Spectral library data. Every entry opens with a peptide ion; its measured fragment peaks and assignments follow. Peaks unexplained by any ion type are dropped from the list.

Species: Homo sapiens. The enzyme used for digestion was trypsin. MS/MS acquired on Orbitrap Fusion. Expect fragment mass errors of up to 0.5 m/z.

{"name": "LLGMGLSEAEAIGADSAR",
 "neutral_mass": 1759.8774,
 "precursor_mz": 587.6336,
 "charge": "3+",
 "ions": {"175.06": [186, "y1"],"199.14": [295, "a2"],"227.10": [223, "b2"],"333.18": [133, "y3"],"576.23": [999, "y6"],"577.22": [292, "y6 M+1"],"689.25": [248, "y7"],"739.27": [144, "y15(2+)"],"773.37": [106, "a8"],"783.34": [226, "b8-H2O"],"784.45": [128, "b8-H2O M+1"],"889.43": [146, "y9"]}}
How sure: confident

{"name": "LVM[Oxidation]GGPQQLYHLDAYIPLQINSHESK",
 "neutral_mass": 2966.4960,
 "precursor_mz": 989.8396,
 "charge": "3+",
 "ions": {"136.03": [72, "Imm-Y"],"185.15": [219, "a2"],"213.19": [145, "b2"],"360.12": [86, "b3"],"500.27": [67, "y4"],"576.94": [416, "y10(2+) or y15(3+)"],"587.21": [67, "y5"],"701.18": [108, "y6"],"702.35": [48, "y6 M+1"],"770.46": [143, "b14(2+)"],"814.31": [114, "y7"],"815.31": [49, "y7 M+1"],"852.06": [105, "b15(2+)"],"919.39": [133, "y24(3+)"],"925.30": [63, "y8-NH3"],"942.35": [123, "y8"],"943.41": [73, "y8 M+1"],"1134.47": [82, "y10-H2O or b20(2+)"],"1152.43": [999, "y10"],"1153.40": [649, "y10 M+1"],"1247.70": [123, "y21(2+)"],"1265.49": [69, "y11"],"1276.55": [71, "y22(2+)"],"1304.73": [171, "y23(2+)"],"1378.27": [81, "y24(2+)"]}}
How sure: confident